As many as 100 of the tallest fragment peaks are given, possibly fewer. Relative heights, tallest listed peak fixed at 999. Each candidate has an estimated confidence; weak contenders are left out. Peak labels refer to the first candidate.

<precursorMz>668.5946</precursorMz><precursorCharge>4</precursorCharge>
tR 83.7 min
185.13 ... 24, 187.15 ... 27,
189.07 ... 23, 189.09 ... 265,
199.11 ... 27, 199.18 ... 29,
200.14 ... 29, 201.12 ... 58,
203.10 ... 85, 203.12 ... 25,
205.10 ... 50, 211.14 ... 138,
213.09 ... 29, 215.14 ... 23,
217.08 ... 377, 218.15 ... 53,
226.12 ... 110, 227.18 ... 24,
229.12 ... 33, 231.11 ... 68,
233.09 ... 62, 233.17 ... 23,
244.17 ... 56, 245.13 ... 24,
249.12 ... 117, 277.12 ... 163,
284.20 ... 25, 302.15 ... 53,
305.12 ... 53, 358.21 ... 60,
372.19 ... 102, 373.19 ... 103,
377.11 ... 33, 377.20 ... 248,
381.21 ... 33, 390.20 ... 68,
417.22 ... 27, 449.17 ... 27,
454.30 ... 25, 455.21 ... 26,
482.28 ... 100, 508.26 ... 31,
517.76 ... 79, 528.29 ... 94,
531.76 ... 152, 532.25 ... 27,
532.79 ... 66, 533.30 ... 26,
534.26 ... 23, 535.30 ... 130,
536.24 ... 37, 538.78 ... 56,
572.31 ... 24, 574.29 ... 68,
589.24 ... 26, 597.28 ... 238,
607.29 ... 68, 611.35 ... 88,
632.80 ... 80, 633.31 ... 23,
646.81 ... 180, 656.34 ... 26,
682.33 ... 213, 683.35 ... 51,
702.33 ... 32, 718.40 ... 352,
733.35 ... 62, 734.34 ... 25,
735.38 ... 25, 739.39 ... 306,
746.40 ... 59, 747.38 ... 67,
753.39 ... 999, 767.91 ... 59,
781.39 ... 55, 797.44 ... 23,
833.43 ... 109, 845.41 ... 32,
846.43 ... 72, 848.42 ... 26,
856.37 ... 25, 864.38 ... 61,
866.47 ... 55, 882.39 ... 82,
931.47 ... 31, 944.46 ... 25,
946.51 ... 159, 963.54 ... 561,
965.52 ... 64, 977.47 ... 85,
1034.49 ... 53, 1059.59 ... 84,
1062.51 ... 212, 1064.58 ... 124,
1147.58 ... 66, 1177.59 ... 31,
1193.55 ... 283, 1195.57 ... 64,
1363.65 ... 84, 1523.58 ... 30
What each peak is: internal AL 185.13, a(2) 189.09, internal TP 199.11, y(2)-H2O 200.14, y(2)-NH3 201.12, internal VM-CO 203.12, internal MT-CO 205.10, internal PL 211.14, b(2) 217.08, y(2) 218.15, internal PQ 226.12, internal VM 231.11, internal MT 233.09, internal LM 245.13, internal FE-CO 249.12, internal FE 277.12, internal VAL 284.20, internal MVA 302.15, internal PQF 373.19, y(6) 2+ 377.20, y(3) 381.21, internal ALMT 417.22, y(4) 528.29, b(10) 2+ 531.76, y(9) 2+ 532.79, b(6) 572.31, b(11) 2+ 597.28, internal PQFYA 607.29, b(12) 2+ 646.81, y(5) 656.34, b(13) 2+ 682.33, y(6) 753.39, y(21) 3+ 781.39, b(8) 848.42, y(7) 866.47, y(8)-NH3 946.51, y(8) 963.54, b(10) 1062.51, y(9) 1064.58, b(11) 1193.55, b(13) 1363.65
Best candidate: SELGGKFEDVMVALMTPLPQFYAK
Certainty: firm
Other contenders: none
Calculated mass: 2670.3437 Da | Error: +2.1 ppm | Cleavages seen: 16 of 23 | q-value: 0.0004 | Protein: Annexin (PSYICH_LOCUS8750, A0A9P0GAD9) | Species: Psylliodes chrysocephalus | Residues the ladder does not order: S1-E2, G4-K6, F7-E8, D9-V10, L14-M15, A23-K24

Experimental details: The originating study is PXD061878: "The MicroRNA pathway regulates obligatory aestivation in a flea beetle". Material from Psylliodes chrysocephalus was analysed. Sample details: material: whole body, adult females (pool of 4). Proteolysis was carried out with trypsin. Setup: Q Exactive, HCD.